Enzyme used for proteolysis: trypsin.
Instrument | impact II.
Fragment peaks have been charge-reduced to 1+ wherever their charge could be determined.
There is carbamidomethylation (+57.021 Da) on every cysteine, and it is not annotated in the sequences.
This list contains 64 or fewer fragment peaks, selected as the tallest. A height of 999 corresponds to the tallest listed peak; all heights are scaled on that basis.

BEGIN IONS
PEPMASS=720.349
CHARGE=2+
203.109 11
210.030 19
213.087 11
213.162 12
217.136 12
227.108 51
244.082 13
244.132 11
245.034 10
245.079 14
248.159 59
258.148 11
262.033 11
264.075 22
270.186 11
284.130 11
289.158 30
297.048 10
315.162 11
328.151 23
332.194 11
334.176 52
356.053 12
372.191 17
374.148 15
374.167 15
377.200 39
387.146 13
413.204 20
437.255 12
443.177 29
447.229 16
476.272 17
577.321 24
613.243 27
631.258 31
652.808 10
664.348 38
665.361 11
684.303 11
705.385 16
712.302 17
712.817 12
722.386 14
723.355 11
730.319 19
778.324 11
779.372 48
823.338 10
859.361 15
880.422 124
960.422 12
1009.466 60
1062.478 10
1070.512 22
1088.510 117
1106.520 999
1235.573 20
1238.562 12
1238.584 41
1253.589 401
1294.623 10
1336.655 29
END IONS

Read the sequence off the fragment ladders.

Precursor: m/z 720.349; charge: 2+; neutral mass: 1438.683 Da.

Reading the y ions from the C-terminus, with water plus a proton (19.018) as the start:
y2 248.159: +229.141 = a gap (could be K + T, in either order)
y3 377.200: +129.041 = E
y4 476.272: +99.072 = V
y5 577.321: +101.049 = T
y6 664.348: +87.027 = S
y7 779.372: +115.024 = D
y8 880.422: +101.050 = T
y9 1009.466: +129.044 = E
y10 1106.520: +97.054 = P
y11 1253.589: +147.069 = F
Final y -> MH+: 186.10 = a gap (could be S + V, in either order)

That gives {186.10}FPETDSTVE{229.141}; these steps do not settle the rest.

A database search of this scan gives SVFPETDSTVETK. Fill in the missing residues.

The gap of 186.10 is SV, calculated 186.100.
The gap of 229.141 is TK, calculated 229.143.
Peptide mass: 1438.683 Da (calculated).

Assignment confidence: high, 99%
Assigned peaks: 1106.52 [y10]; 1253.59 [y11]; 880.42 [y8]; 1088.51 [y10-18]; 1009.47 [y9]; 248.16 [y2]; 334.18 [b3]; 779.37 [y7]; 377.20 [y3]; 664.35 [y6]; 631.26 [int(PETDST)]; 443.18 [int(PETD)]; 577.32 [y5]; 328.15 [int(PET)]; 1235.57 [y11-18]; 476.27 [y4]